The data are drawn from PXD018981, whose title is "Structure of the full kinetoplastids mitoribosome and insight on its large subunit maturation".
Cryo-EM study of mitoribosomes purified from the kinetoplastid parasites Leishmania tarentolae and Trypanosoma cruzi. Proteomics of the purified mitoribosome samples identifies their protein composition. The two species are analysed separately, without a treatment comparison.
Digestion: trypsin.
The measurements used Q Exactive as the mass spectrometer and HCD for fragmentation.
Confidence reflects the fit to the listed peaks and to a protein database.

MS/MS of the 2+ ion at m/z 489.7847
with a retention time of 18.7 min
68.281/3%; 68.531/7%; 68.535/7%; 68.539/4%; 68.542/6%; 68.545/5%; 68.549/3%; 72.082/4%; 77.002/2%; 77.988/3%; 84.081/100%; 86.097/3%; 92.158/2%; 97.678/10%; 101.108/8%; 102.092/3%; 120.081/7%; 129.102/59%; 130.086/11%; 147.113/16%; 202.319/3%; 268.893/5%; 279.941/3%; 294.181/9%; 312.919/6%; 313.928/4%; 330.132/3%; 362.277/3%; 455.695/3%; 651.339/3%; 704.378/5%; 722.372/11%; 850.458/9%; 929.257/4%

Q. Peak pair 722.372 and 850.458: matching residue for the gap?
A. Gap of 128.086 observed, consistent with residue mass 128.095 for lysine (K).

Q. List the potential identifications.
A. KKAEEVFK (confidence 0.99)

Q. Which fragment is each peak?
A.
m/z 72.082: imm(V)
m/z 84.081: imm(K-17)
m/z 101.108: a1
m/z 120.081: imm(F)
m/z 129.102: y1-18
m/z 130.086: y1-17
m/z 147.113: y1
m/z 294.181: y2
m/z 330.132: internal-AEE
m/z 651.339: y5
m/z 722.372: y6
m/z 850.458: y7